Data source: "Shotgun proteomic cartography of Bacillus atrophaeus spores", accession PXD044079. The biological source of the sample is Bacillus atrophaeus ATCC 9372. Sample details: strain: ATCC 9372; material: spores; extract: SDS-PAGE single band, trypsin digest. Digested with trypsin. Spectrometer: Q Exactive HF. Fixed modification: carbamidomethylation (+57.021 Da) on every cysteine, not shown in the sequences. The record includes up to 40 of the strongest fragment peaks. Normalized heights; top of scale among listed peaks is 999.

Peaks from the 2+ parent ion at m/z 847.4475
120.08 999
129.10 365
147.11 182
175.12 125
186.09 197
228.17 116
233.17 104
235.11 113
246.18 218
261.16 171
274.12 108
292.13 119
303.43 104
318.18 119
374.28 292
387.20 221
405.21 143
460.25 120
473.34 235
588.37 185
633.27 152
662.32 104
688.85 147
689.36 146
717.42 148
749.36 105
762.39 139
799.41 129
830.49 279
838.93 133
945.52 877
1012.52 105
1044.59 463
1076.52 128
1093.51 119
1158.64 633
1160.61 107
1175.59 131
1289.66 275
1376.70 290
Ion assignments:
m/z 147.11: y1 +K
m/z 246.18: y2 +V
m/z 374.28: y3 +K
m/z 473.34: y4 +V
m/z 588.37: y5 +D
m/z 717.42: y6 +E
m/z 830.49: y7 +L
m/z 945.52: y8 +D
m/z 1044.59: y9 +V
m/z 1158.64: y10 +N
m/z 1289.66: y11 +M
m/z 1376.70: y12 +S
m/z 688.85: y12(2+)
m/z 762.39: y13(2+) +F
m/z 318.18: b3 +LGF
m/z 405.21: b4 +S
m/z 749.36: b7 +MNV
m/z 129.10: y1-H2O
m/z 228.17: y2-H2O
m/z 387.20: b4-H2O
m/z 633.27: b6-NH3
m/z 838.93: p-NH3(2+)
m/z 235.11: internal-FS
m/z 274.12: internal-GFS-H2O
m/z 292.13: internal-GFS
m/z 120.08: imm F
Best match: LGFSMNVDLEDVKVK
Probability correct: 99%
Could also be: none found
Modifications: none
Formula: C75H124N18O24S
Bond coverage: 13 of 14
Taxon: Bacillus atrophaeus
Residues the ladder does not order: L1-G2